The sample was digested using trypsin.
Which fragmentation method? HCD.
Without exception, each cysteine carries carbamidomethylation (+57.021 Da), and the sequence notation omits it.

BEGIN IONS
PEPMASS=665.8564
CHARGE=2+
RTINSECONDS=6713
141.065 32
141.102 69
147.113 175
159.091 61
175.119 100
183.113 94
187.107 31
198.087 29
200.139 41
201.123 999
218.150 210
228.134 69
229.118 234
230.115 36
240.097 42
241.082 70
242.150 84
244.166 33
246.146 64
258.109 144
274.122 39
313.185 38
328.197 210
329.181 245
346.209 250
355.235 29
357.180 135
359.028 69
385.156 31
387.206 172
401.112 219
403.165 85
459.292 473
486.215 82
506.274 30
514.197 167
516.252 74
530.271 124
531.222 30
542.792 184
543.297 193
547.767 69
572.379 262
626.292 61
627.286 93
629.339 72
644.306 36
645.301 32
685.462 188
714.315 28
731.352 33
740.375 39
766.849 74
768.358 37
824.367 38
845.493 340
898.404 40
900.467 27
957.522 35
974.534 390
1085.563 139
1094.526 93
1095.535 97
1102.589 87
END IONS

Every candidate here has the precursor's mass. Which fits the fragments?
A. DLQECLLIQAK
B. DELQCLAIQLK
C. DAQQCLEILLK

(A)

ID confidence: 0.99
Peak labels:
y1 147.113
y2 218.150
y3 346.209
y4 459.292
y5 572.379
y6 685.462
y7 845.493
y8 974.534
y9 1102.589
b2 229.118
b3 357.180
b4 486.215
y2-H2O 200.139
y3-H2O 328.197
y9-NH3 1085.563
y9-H2O++ 542.792
a2 201.123
a3 329.181
int(QE-CO) 230.115
int(QE-H2O) 240.097
int(LQ) 242.150
int(QE) 258.109
int(CL) 274.122
int(IQA) 313.185
int(LIQ) 355.235
int(ECL-H2O) 385.156
int(CLL) 387.206
int(ECL) 403.165
int(ECLL) 516.252
int(LQEC) 531.222
y9-H2O++ isotope 543.297